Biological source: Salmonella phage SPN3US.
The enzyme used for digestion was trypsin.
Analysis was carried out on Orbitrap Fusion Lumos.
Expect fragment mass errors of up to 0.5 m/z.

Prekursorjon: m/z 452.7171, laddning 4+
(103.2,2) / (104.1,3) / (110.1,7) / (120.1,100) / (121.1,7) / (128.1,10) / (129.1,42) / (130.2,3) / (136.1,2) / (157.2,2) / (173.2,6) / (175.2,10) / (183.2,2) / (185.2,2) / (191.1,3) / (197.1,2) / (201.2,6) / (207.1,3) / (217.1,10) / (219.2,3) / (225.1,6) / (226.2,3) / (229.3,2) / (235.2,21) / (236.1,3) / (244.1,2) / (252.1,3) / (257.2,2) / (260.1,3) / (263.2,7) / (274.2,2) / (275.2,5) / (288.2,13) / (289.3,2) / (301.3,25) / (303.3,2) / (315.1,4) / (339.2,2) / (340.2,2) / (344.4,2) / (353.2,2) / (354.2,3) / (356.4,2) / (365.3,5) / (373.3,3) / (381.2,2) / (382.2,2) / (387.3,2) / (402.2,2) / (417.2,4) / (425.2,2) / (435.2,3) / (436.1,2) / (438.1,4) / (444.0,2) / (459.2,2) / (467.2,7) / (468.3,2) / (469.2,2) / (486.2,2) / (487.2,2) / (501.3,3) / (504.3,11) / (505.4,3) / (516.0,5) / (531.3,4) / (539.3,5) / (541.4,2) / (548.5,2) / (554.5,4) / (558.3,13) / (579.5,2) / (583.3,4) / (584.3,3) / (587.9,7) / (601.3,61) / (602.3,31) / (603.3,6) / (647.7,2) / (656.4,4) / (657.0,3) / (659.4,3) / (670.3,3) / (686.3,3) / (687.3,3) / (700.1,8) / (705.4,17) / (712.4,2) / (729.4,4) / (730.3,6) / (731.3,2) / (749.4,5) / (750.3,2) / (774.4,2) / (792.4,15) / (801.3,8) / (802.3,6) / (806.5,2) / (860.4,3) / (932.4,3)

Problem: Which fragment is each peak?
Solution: 175.2 is y1 +R, 288.2 is y2 +I, 417.2 is y3 +E, 504.3 is y4 +S, 601.3 is y5 +P, 301.3 is y5^2+, 729.4 is y6 +K, 587.9 is y10^2+, 656.4 is y11^2+ +H, 700.1 is y12^2+ +S, 263.2 is b2 +FD, 583.3 is y5-H2O, 730.3 is b6-H2O, 235.2 is a2, 104.1 is imm. M, 110.1 is imm. H, 120.1 is imm. F, 505.4 is y4 isotope, 602.3 is y5 isotope, 731.3 is b6-H2O isotope

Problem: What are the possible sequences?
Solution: FDFSHNEAMKPSEIR
Est. probability: 99%

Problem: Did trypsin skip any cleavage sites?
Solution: It has none.